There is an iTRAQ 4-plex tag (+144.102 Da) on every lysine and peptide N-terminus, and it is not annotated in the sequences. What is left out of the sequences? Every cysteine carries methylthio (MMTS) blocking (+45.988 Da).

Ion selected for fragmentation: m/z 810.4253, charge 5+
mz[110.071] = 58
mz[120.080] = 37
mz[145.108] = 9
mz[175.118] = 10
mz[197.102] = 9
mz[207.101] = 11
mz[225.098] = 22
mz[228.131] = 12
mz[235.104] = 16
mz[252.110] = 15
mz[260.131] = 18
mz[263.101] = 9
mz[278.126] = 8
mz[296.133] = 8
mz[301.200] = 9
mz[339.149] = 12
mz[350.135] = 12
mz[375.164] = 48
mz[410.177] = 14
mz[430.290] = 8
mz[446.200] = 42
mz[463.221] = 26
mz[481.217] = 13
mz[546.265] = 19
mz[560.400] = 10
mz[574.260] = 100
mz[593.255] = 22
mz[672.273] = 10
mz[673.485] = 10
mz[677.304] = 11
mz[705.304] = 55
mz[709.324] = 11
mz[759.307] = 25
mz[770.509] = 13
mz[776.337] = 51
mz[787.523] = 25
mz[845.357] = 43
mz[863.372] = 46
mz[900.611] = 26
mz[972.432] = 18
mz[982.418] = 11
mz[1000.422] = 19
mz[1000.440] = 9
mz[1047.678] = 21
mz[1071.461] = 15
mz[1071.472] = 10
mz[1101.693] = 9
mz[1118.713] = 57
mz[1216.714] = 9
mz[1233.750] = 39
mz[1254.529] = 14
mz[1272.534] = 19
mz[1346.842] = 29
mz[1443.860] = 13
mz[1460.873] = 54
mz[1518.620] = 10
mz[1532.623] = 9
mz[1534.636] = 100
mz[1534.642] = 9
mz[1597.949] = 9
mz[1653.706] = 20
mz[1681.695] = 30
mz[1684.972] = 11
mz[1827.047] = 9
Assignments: 175.118 = y1 | 560.400 = y3 | 673.485 = y4 | 787.523 = y5 | 900.611 = y6 | 1047.678 = y7 | 1118.713 = y8 | 1233.750 = y9 | 1346.842 = y10 | 1460.873 = y11 | 1597.949 = y12 | 1684.972 = y13 | 1827.047 = y15 | 260.131 = b1 | 375.164 = b2 | 446.200 = b3 | 574.260 = b4 | 705.304 = b5 | 776.337 = b6 | 863.372 = b7 | 1000.422 = b8 | 1071.461 = b9 | 593.255 = b10^2 | 1272.534 = b11 | 1534.636 = b13 | 1681.695 = b14 | 430.290 = y2-NH3 | 770.509 = y5-NH3 | 1101.693 = y8-NH3 | 1216.714 = y9-NH3 | 1443.860 = y11-NH3 | 759.307 = b6-NH3 | 845.357 = b7-H2O | 982.418 = b8-H2O | 1254.529 = b11-H2O | 546.265 = a4 | 677.304 = a5 | 972.432 = a8 | 1653.706 = a14 | 197.102 = internal SH-CO | 225.098 = internal SH | 252.110 = internal HN | 263.101 = internal FD | 278.126 = internal ASH-H2O | 296.133 = internal ASH | 350.135 = internal SFD | 410.177 = internal SHAN | 110.071 = Imm-H | 120.080 = Imm-F | 145.108 = tag ion
Candidate: DDAQMASHANSFDFILNTVAASHNLDAFLNLLKR
P(correct): 0.99
Next best: -
Modifications: only the fixed ones
Elemental formula: C173[13C]6H279N49[15N]2O54S
Bonds covered: 26 of 33
Organism: Acidithiobacillus ferrooxidans
Order not fixed by the main ion series: F12-D13, I15-V19, L32-K33

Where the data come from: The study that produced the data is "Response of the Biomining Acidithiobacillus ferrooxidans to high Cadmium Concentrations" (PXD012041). The sample is from Acidithiobacillus ferrooxidans ATCC 53993. Sample details: strain: ATCC 53993; material: cells; itraq mix: control (114), adapted to 100 mM CdSO4 (115), 60 min shock in 75 mM CdSO4 (116). The proteins had been digested by trypsin. Spectra were acquired on TripleTOF 5600.